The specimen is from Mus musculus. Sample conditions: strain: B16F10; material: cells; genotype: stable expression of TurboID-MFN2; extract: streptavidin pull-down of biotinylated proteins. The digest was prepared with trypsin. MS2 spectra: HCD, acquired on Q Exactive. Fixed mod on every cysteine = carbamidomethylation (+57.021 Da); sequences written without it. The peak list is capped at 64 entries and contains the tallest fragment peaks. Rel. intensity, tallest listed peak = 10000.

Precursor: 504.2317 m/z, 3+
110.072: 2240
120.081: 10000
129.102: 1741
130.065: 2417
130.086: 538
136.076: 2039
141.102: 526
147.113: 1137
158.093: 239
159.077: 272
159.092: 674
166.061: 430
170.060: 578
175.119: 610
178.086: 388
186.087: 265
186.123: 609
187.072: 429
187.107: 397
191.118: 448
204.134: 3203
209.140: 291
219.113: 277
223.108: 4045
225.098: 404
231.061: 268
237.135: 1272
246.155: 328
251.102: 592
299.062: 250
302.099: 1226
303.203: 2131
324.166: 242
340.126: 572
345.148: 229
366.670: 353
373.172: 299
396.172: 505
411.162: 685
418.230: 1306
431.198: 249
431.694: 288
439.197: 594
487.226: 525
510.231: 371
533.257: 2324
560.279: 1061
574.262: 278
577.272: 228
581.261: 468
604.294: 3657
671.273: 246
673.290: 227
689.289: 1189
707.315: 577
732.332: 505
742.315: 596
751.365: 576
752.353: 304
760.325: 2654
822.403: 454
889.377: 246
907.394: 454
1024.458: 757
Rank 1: SYVHSDAFADDVGK 0.99
PTMs: none | Theoretical neutral mass: 1509.6736 Da | Mass error: -0.2 ppm
Fragment assignments:
  147.11 y1
  204.13 y2
  303.20 y3
  418.23 y4
  533.26 y5
  604.29 y6
  751.37 y7
  822.40 y8
  1024.46 y10
  581.26 y11(2+)
  251.10 b2
  487.23 b4
  574.26 b5
  689.29 b6
  345.15 b6(2+)
  760.33 b7
  907.39 b8
  129.10 y1-18
  130.09 y1-17
  186.12 y2-18
  187.11 y2-17
  671.27 b6-18
  742.32 b7-18
  889.38 b8-18
  223.11 a2
  732.33 a7
  159.08 internal DA-28
  187.07 internal DA
  191.12 internal AF-28
  209.14 internal VH-28
  219.11 internal AF
  225.10 internal HS
  231.06 internal DD
  237.14 internal VH
  302.10 internal ADD
  324.17 internal VHS
  340.13 internal HSD
  411.16 internal HSDA
  439.20 internal VHSD
  110.07 Imm-H
  120.08 Imm-F
  136.08 Imm-Y